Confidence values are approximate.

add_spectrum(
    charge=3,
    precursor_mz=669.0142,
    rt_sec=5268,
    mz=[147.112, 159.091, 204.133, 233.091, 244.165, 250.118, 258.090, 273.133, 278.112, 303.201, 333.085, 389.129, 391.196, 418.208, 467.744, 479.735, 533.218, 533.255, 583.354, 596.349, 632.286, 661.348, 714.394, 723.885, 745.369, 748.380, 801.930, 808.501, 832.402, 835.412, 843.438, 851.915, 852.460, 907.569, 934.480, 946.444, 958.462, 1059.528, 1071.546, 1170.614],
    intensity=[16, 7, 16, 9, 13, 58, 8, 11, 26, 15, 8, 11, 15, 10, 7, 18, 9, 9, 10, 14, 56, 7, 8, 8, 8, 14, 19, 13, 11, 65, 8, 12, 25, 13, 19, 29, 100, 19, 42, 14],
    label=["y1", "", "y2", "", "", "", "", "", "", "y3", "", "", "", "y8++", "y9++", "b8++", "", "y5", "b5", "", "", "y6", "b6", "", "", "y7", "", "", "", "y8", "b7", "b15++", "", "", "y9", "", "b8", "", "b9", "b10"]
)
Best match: LLRAEMEDLVSSKDDVGK (very strong)
Modifications: none
Formula: C84H145N23O31S
Calculated monoisotopic mass: 2004.0198 Da
Mass error: +0.5 ppm
Bonds covered: 12 of 17
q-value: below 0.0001
Residues whose order the peaks leave open: L1-E5

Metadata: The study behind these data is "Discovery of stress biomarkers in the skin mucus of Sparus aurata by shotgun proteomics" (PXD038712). Species sampled: Sparus aurata. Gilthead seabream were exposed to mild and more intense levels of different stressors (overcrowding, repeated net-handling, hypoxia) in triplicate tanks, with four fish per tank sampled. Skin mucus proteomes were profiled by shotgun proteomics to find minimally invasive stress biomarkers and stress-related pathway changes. Experimental condition: material: skin mucus; treatment: hypoxia. Enzymatic digestion was performed using trypsin. Acquisition was done on Q Exactive.